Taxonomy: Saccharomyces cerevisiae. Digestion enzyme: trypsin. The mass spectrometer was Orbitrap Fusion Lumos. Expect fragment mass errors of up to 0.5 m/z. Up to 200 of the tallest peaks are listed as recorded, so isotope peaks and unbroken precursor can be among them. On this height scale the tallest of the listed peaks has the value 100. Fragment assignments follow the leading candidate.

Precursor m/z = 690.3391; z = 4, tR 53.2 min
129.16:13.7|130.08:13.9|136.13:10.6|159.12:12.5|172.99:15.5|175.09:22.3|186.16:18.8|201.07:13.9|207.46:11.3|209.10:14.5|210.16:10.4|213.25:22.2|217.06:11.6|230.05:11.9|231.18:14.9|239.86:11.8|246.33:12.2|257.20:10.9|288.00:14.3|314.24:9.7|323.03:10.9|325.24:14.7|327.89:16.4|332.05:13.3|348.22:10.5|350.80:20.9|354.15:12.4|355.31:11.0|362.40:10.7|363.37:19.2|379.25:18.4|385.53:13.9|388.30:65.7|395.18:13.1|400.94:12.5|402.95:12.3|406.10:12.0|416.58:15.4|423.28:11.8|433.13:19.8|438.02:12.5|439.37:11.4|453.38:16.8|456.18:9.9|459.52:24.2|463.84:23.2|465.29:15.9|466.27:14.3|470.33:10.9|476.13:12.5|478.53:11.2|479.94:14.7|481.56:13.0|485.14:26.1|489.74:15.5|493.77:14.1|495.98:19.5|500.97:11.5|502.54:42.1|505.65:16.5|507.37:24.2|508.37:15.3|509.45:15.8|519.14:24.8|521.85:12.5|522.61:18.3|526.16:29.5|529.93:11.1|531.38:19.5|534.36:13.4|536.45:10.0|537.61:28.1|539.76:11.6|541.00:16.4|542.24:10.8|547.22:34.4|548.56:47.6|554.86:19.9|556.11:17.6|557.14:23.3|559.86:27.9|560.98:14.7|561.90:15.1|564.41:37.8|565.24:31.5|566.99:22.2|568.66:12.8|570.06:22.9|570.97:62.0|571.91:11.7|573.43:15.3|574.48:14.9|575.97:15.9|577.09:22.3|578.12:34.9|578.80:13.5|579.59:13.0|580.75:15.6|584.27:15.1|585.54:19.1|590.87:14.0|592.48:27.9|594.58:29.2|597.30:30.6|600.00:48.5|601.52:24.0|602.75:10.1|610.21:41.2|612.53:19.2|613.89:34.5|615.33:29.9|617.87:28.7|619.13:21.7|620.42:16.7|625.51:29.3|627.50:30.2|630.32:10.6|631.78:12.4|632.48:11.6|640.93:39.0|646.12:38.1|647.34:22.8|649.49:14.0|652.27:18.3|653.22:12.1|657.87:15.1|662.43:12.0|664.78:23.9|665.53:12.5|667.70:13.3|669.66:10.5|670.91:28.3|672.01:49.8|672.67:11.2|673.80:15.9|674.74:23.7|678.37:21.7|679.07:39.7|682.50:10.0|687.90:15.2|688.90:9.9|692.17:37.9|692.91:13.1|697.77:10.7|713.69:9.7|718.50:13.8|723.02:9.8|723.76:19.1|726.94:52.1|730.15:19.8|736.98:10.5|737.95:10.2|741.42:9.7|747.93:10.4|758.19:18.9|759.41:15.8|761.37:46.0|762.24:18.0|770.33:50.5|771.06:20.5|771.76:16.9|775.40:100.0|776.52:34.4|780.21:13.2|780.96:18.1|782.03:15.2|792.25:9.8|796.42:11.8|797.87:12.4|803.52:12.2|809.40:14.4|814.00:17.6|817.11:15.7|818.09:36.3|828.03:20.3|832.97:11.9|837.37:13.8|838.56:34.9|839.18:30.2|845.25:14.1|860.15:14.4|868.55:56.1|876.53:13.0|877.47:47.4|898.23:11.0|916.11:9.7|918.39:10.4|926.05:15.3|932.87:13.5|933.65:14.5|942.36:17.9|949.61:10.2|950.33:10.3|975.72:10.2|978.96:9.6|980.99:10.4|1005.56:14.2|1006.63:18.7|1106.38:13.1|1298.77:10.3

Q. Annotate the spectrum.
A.
y1 +R	175.09
y5	564.41
y6 +N	678.37
y7 +P	775.40
y7++	388.30
y8 +T	876.53
y9 +E	1005.56
y10 +T	1106.38
y18++	978.96
b9++	502.54
b10++ +H	570.97
b11++ +I	627.50
b13++ +QA	726.94
b14++ +S	770.33
b16++ +IT	877.47
b15-H2O++	818.09
b5-H2O or y11++	610.21
b16-H2O++ or y24+++	868.55
y7 iso1	776.52

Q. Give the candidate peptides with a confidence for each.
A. RQQQSSSNSHIQASITETPNNSSTR
How sure: 99%

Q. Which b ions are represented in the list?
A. b9, b10, b11, b13, b14 and b16.

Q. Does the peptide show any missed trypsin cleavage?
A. 1 skipped, after R1.

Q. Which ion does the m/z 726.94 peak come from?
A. m/z 726.94 is b13++: the first 13 residues (RQQQSSSNSHIQA), charge 2+.

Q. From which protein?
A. Suppressor of yeast profilin deletion (SYP1, P25623), residues 358 to 382.